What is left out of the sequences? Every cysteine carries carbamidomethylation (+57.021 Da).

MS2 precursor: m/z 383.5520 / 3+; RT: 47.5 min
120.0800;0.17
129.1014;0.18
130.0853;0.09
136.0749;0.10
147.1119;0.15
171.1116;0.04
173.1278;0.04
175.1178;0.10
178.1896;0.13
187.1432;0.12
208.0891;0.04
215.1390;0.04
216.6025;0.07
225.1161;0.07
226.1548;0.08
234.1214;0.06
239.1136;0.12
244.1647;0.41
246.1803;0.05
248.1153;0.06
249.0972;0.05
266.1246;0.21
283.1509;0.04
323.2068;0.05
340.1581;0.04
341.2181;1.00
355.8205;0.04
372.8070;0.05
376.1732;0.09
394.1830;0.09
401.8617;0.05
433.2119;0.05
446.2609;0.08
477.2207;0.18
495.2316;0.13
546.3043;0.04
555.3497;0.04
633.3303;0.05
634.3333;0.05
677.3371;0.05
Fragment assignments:
147.1119  y1+ +K
244.1647  y2+ +P
341.2181  y3+ +P
171.1116  y3++
555.3497  y5+ +TI
266.1246  b2+ +HQ
394.1830  b3+ +Q
495.2316  b4+ +T
248.1153  b4++
129.1014  y1-H2O+
130.0853  y1-NH3+
226.1548  y2-H2O+
323.2068  y3-H2O+
249.0972  b2-NH3+
376.1732  b3-H2O+
477.2207  b4-H2O+
239.1136  b4-H2O++
677.3371  b6-H2O+
187.1432  int. TI-CO
215.1390  int. TI
Peptide candidates:
1. HQQTVTIPPK (confidence 0.99)
PTMs: none
Calculated monoisotopic mass: 1147.6350 Da
Precursor error: -0.7 ppm
Bonds covered: 7 of 9
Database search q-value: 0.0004

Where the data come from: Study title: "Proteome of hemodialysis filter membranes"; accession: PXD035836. In terms of species, the sample is from Homo sapiens. Experimental condition: material: hemodialysis membrane eluate; clinical group: end stage renal disease; treatment: hemodialysis; extract: chaotropic buffer elution; method: Orbitrap Fusion Lumos. The digest was prepared with trypsin. These are HCD spectra.